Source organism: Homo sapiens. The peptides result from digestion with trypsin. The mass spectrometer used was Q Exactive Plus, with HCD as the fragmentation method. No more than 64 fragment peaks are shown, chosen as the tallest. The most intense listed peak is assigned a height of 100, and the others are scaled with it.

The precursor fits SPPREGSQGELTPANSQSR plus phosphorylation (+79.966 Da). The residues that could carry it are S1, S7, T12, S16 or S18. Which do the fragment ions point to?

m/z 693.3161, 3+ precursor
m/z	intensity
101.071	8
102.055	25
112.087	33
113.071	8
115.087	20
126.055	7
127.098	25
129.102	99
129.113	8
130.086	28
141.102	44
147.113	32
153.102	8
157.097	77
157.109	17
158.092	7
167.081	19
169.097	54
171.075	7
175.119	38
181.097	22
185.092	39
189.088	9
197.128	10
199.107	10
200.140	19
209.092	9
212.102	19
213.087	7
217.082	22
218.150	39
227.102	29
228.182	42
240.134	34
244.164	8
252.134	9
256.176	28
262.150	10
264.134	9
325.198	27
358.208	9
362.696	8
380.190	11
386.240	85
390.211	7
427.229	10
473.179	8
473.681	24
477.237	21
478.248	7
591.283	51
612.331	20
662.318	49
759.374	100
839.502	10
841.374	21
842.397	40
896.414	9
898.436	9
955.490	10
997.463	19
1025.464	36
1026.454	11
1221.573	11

Position of the modification: T12. Written out: SPPREGSQGELT[Phospho]PANSQSR. With the modification on T12 there is a fit to y5 at 591.283, y6 at 662.318 and y7 at 759.374; with it on S16 there is not. The ions b9 at 896.414 and b10 at 1025.464 fit T12 and not S7. When tested against y5 at 591.283, y6 at 662.318 and y7 at 759.374, the placement at T12 holds and the placement at S18 does not.

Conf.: 99%
Interpreted peaks: 101.07 = imm(Q) | 102.06 = imm(E) | 112.09 = imm(R-NH3) | 129.11 = imm(R) | 157.10 = a2 | 157.11 = y1-H2O | 158.09 = y1-NH3 | 167.08 = b2-H2O | 175.12 = y1 | 185.09 = b2 | 262.15 = y2 | 264.13 = b3-H2O | 380.19 = y7++ | 390.21 = y3 | 477.24 = y4 | 478.25 = y9-H3PO4++ | 591.28 = y5 | 662.32 = y6 | 759.37 = y7 | 896.41 = b9 | 898.44 = y17-H3PO4++ | 955.49 = y9-H3PO4 | 997.46 = a10 | 1025.46 = b10 | 1221.57 = b12-H3PO4